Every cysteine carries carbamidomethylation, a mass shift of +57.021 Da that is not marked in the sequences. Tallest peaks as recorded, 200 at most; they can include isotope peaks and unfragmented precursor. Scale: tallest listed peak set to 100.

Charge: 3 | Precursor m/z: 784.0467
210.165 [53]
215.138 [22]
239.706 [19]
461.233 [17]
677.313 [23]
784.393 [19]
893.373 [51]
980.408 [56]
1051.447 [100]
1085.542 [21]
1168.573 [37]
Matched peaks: int. TI 215.138 | y(4) 461.233 | y(6) 677.313 | y(8) 893.373 | y(9) 980.408 | y(10) 1051.447 | b(11) 1085.542 | b(12)-H2O 1168.573
ID: AKVDIADDGTVTIASSESENAEK
Assignment confidence: 90%
PTMs: none | Elemental formula: C96H160N26O42 | Theoretical neutral mass: 2349.1183 Da | Precursor error: -0.0 ppm | Matched intensity: 78% | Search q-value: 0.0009 | Source protein: Polyribonucleotide nucleotidyltransferase (pnp, B1XJU0) | Residues whose order the peaks leave open: A1-V11, T12-I13, S16-E17, S18-E19, N20-K23

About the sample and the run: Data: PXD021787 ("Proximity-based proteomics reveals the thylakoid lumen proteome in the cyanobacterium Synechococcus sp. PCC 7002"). The study covers Synechococcus sp. and Picosynechococcus sp. PCC 7002. Conditions of this sample: strain: PCC 7002; material: cells; medium: A+ medium, 37 °C, continuous light; treatment: biotin-phenol 2.5 mM 30 min then H2O2 10 mM 1 min (APEX2 labelling); extract: streptavidin enrichment of biotinylated proteins, on-bead trypsin digest. The proteins had been digested by trypsin. For these measurements the instrument was Q Exactive HF-X. The peak lists were processed by MaxQuant, which moves fragments of known charge to their 1+ m/z.